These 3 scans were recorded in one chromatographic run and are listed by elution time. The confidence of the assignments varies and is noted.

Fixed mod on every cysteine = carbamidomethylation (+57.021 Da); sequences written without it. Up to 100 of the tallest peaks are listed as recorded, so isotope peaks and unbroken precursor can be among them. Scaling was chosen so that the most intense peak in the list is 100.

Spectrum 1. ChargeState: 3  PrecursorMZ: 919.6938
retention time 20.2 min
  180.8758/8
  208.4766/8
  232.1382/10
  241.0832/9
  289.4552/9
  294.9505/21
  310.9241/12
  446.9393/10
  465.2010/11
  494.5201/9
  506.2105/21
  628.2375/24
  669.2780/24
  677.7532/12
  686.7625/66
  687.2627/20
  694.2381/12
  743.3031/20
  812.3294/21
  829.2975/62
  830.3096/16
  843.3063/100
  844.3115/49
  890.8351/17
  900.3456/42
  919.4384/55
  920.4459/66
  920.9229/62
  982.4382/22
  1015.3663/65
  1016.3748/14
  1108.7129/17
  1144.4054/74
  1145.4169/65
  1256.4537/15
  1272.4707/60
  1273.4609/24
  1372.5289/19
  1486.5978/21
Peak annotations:
* 232.1382 = y2
* 506.2105 = y4
* 669.2780 = y5
* 829.2975 = y6
* 900.3456 = y7
* 1015.3663 = y8
* 1144.4054 = y9
* 1272.4707 = y10
* 982.4382 = b9
* 1372.5289 = b12
* 686.7625 = b12++
* 743.3031 = b13++
* 677.7532 = b12-H2O++
* 687.2627 = b12++ 13C
* 1016.3748 = y8 13C
* 1145.4169 = y9 13C
Candidates:
1. (+42.01)-CGESGHLAKDCDLQEDACYNCGR 45%
2. CGESGHLAK(+42.01)DCDLQEDACYNCGR 40%
These differ only in where the modification sits.
Source protein: CCHC-type zinc finger nucleic acid binding protein (CNBP, P62633)
Residues: 57-79
Organism: Homo sapiens

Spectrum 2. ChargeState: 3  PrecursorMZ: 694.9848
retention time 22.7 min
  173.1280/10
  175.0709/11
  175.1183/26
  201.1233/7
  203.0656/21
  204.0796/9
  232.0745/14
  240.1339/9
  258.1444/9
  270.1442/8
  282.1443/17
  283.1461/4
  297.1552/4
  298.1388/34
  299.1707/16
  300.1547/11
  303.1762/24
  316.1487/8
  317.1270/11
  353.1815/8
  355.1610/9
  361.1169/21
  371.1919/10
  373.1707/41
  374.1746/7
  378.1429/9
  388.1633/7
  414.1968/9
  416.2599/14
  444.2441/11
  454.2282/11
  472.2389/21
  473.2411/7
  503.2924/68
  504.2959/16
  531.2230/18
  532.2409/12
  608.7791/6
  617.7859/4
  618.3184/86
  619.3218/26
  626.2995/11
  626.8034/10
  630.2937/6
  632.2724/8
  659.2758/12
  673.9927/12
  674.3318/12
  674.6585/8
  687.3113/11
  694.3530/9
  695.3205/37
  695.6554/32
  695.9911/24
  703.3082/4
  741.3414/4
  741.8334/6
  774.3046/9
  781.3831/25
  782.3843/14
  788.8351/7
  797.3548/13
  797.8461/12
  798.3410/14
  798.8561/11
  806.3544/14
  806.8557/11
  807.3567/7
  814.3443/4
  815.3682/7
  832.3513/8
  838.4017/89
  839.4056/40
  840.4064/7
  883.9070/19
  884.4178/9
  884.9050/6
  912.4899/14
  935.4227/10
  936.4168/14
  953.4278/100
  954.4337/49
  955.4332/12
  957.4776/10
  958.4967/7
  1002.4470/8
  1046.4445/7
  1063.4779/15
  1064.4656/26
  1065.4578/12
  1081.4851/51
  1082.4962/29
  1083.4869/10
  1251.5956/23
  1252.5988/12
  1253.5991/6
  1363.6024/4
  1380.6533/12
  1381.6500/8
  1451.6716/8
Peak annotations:
* 175.1183 = y1
* 303.1762 = y2
* 416.2599 = y3
* 503.2924 = y4
* 618.3184 = y5
* 781.3831 = y6
* 838.4017 = y7
* 953.4278 = y8
* 1081.4851 = y9
* 1251.5956 = y10
* 626.2995 = y10++
* 1451.6716 = y12
* 806.3544 = y13++
* 203.0656 = b2
* 316.1487 = b3
* 373.1707 = b4
* 472.2389 = b5
* 632.2724 = b6
* 703.3082 = b7
* 832.3513 = b8
* 1002.4470 = b9
* 935.4227 = y8-H2O
* 1063.4779 = y9-H2O
* 1064.4656 = y9-NH3
* 532.2409 = y9-H2O++
* 617.7859 = y10-NH3++
* 1363.6024 = y11-NH3
* 797.3548 = y13-H2O++
* 797.8461 = y13-NH3++
* 298.1388 = b3-H2O
* 355.1610 = b4-H2O
* 454.2282 = b5-H2O
* 814.3443 = b8-H2O
* 175.0709 = a2
* 444.2441 = a5
* 173.1280 = internal-SI-CO
* 201.1233 = internal-SI
* 204.0796 = internal-CA-CO
* 232.0745 = internal-CA
* 240.1339 = internal-SIG-H2O
* 258.1444 = internal-SIG
* 282.1443 = internal-EK(+42.01)-H2O
* 299.1707 = internal-K(+42.01)Q
* 300.1547 = internal-EK(+42.01)
* 317.1270 = internal-GVC
* 353.1815 = internal-AEK(+42.01)-H2O
* 361.1169 = internal-CAE
* 371.1919 = internal-AEK(+42.01)
* 388.1633 = internal-GVCA
* 414.1968 = internal-K(+42.01)QD
* 531.2230 = internal-CAEK(+42.01)
* 283.1461 = internal-EK(+42.01)-H2O 13C
* 374.1746 = b4 13C
* 473.2411 = b5 13C
* 504.2959 = y4 13C
* 619.3218 = y5 13C
* 626.8034 = y10++ 13C
* 782.3843 = y6 13C
* 798.3410 = y13-NH3++ 13C
* 806.8557 = y13++ 13C
* 807.3567 = y13++ 13C2
* 839.4056 = y7 13C
* 840.4064 = y7 13C2
* 954.4337 = y8 13C
* 955.4332 = y8 13C2
* 1082.4962 = y9 13C
* 1252.5988 = y10 13C
* 1253.5991 = y10 13C2
Candidates:
1. DSIGVCAEK(+42.01)QDGYDSLQR 99%
PTMs: acetylation on K9
Elemental formula: C85H135N25O34S
Share of listed intensity explained: 78%
Source protein: Cytokine receptor-like factor 3 (CRLF3, Q8IUI8)
Residues: 331-348
Organism: Homo sapiens

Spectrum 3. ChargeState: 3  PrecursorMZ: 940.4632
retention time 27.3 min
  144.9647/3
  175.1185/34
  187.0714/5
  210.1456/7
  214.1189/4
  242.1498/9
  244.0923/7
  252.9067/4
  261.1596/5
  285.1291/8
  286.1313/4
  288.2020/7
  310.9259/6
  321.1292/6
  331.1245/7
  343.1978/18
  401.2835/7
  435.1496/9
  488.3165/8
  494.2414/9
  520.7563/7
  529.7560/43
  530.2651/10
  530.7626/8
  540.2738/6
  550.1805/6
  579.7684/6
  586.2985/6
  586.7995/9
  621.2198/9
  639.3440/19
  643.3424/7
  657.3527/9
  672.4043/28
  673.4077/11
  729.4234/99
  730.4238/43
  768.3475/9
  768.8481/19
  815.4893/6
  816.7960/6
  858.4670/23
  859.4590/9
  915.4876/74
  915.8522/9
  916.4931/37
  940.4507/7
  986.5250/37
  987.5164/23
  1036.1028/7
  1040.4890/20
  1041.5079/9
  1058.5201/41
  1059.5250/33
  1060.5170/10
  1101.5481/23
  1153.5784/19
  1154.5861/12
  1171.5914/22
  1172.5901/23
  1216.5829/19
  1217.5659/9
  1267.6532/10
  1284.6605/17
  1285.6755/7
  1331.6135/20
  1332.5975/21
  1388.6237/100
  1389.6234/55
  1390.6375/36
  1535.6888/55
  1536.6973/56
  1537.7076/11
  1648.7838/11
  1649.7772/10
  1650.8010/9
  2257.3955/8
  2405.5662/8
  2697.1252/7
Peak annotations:
* 175.1185 = y1
* 288.2020 = y2
* 401.2835 = y3
* 488.3165 = y4
* 672.4043 = y6
* 729.4234 = y7
* 858.4670 = y8
* 915.4876 = y9
* 986.5250 = y10
* 1101.5481 = y11
* 1216.5829 = y12
* 1331.6135 = y13
* 1388.6237 = y14
* 1535.6888 = y15
* 768.3475 = y15++
* 1648.7838 = y16
* 242.1498 = b2
* 343.1978 = b3
* 657.3527 = b7
* 494.2414 = b10++
* 1058.5201 = b11
* 529.7560 = b11++
* 1171.5914 = b12
* 586.2985 = b12++
* 1284.6605 = b13
* 540.2738 = b6-H2O
* 639.3440 = b7-H2O
* 1040.4890 = b11-H2O
* 520.7563 = b11-H2O++
* 1153.5784 = b12-H2O
* 1267.6532 = b13-NH3
* 187.0714 = internal-DA
* 244.0923 = internal-DQ
* 261.1596 = internal-LF
* 331.1245 = internal-SDQ
* 435.1496 = internal-FGDD
* 586.7995 = b12++ 13C
* 673.4077 = y6 13C
* 730.4238 = y7 13C
* 916.4931 = y9 13C
* 1059.5250 = b11 13C
* 1154.5861 = b12-H2O 13C
* 1172.5901 = b12 13C
* 1389.6234 = y14 13C
* 1390.6375 = y14 13C2
* 1536.6973 = y15 13C
* 1537.7076 = y15 13C2
* 1649.7772 = y16 13C
Candidates:
1. (+42.01)-AKTGGTVSDQALLFGDDDAGEGPSSLIR 99%
PTMs: acetylation on the N-terminus
Elemental formula: C119H191N33O46
Share of listed intensity explained: 82%
Source protein: ATP-dependent RNA helicase DDX24 (DDX24, Q9GZR7)
Residues: 319-346
Organism: Homo sapiens

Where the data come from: Sample origin: Homo sapiens. Recorded for this sample: run type: fraction series; strain: Jurkat; material: cell lysate; extract: ubiquitinated peptides (COFRADIC enrichment); method: Q Exactive. Digestion enzyme: trypsin. Fragmentation technique: HCD.